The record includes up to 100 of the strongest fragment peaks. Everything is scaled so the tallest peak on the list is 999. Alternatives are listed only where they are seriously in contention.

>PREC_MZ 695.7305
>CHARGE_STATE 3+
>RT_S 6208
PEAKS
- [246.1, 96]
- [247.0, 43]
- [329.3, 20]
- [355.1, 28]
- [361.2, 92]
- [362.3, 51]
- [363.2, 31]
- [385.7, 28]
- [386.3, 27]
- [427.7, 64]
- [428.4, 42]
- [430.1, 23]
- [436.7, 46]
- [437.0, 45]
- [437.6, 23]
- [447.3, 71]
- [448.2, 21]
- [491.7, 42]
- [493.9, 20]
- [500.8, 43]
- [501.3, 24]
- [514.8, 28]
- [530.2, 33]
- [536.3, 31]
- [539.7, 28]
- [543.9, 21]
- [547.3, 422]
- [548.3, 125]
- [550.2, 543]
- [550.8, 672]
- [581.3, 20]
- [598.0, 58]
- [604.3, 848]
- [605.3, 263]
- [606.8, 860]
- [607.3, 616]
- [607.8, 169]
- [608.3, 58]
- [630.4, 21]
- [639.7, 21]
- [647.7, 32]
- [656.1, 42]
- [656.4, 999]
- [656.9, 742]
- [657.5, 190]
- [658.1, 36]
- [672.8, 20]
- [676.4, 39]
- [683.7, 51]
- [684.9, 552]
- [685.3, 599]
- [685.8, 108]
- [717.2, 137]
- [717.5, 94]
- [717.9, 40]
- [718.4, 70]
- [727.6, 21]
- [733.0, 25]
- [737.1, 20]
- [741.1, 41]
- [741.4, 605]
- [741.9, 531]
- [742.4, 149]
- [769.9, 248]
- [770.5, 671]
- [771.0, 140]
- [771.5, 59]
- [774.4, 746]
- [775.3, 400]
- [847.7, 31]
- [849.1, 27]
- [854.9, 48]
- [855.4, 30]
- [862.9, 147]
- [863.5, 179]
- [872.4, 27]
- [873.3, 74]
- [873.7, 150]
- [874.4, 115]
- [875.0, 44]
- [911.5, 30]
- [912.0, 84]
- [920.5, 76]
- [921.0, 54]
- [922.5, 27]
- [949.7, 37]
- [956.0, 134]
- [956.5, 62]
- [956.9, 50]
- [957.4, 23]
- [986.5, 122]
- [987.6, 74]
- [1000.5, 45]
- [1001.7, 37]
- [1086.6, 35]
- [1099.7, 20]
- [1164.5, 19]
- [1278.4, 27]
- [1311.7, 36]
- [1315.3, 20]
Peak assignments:
246.1: y2+
361.2: y3+
547.3: y4+
604.3: y5+
717.2: y6+
774.4: y7+
873.7: y8+
986.5: y9+
447.3: b2+
872.4: b6+
1000.5: b7+
1099.7: b8+
550.8: b8++
606.8: b9++
1311.7: b10+
656.4: b10++
685.3: b11++
741.4: b12++
770.5: b13++
863.5: b14++
956.0: b16++
530.2: y4-NH3+
912.0: b15-H2O++ or b15-NH3++
448.2: b2+ isotope
548.3: y4+ isotope
605.3: y5+ isotope
775.3: y7+ isotope
987.6: y9+ isotope
Top candidate: [TMTpro]-AAPNLTQVLVGLGWDAR
Conf.: 99%
PTMs: a TMTpro tag on the N-terminus
Formula: C88[13C]7H154N24[15N]2O26
Calculated mass: 2084.1703 Da
Error: -0.3 ppm
Explained intensity: 57%
Backbone bonds with an ion: 12 of 16
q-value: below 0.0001
Observed mass: 2084.170 Da

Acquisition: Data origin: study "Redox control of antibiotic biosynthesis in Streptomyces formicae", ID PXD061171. organism=Streptomyces formicae. The sample: material: whole-cell biomass; medium: SFM agar; time: 5 days growth. Cleavage enzyme: trypsin. Instrument: Orbitrap Eclipse (fragmentation by CID). Fragments were measured at unit resolution, so match them within 0.5 m/z.